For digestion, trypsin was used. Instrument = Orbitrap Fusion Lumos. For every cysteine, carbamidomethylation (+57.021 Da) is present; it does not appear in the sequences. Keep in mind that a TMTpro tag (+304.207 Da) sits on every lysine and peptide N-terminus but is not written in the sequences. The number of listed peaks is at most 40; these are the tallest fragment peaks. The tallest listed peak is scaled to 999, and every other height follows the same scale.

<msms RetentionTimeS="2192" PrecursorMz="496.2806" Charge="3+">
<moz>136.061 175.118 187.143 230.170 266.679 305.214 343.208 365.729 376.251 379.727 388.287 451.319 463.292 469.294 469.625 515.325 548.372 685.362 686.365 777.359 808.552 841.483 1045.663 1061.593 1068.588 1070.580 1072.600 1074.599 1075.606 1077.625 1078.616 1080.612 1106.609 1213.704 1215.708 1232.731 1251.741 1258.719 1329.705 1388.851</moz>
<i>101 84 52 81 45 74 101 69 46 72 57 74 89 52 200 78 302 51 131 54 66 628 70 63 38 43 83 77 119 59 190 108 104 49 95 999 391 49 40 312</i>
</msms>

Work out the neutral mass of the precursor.
Using (m/z − 1.00728) × 3, the mass is 1485.820 Da.

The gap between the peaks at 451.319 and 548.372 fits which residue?
Gap 97.053: proline (P), residue mass 97.053.

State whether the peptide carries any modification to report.
Yes, as follows: phosphorylation on T5.

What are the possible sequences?
ARPET[Phospho]PK (99%)

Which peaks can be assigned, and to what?
266.679  b2++
305.214  tag ion
376.251  b1
379.727  b4++
451.319  y1
515.325  b2-NH3
548.372  y2
841.483  b5-H3PO4

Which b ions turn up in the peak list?
b1, b2 and b4.

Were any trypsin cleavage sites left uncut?
No site was missed.

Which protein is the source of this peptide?
Nipped-B-like protein (Nipbl, Q6KCD5), residues 698 to 704.